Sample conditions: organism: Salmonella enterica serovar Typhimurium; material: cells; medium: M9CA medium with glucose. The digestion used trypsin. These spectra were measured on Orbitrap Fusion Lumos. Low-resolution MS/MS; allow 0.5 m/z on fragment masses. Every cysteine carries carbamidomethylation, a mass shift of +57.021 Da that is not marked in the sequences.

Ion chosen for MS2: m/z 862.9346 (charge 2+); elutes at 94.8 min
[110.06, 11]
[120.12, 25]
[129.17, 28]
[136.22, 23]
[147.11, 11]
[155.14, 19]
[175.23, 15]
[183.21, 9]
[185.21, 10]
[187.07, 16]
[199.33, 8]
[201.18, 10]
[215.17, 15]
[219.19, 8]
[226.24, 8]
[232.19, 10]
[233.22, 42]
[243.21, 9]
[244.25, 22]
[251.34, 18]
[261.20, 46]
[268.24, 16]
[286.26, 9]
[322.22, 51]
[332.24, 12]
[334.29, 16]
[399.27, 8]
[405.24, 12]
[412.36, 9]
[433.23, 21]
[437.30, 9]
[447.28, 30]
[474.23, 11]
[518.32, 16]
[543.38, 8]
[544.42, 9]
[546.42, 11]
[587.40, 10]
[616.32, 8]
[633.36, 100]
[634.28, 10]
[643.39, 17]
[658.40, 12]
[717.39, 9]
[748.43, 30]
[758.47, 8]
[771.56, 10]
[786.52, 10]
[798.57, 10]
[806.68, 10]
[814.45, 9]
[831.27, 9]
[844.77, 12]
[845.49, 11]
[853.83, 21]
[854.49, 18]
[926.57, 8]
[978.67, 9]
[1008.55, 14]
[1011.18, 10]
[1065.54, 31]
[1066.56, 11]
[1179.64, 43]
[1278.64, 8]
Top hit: IFADVNGFLDPVDFR (confident)
Formula: C81H117N19O23
Bonds covered: 12 of 14
Measured neutral mass: 1723.855 Da
What each peak is: 633.36 = y5 | 322.22 = y2 | 261.20 = b2 | 1179.64 = y10 | 233.22 = a2 | 1065.54 = y9 | 447.28 = b4 | 748.43 = y6 | 120.12 = imm. F | 853.83 = precursor-H2O 2+ | 643.39 = b6-NH3 | 518.32 = a5 or y4-H2O | 175.23 = y1 | 1008.55 = y8 | 332.24 = b3 | 1066.56 = y9 13C | 546.42 = b5 | 634.28 = y5 13C | 806.68 = y14 2+ | 243.21 = b2-H2O | 437.30 = y3 | 717.39 = b7 | 616.32 = y5-NH3 | 1278.64 = y11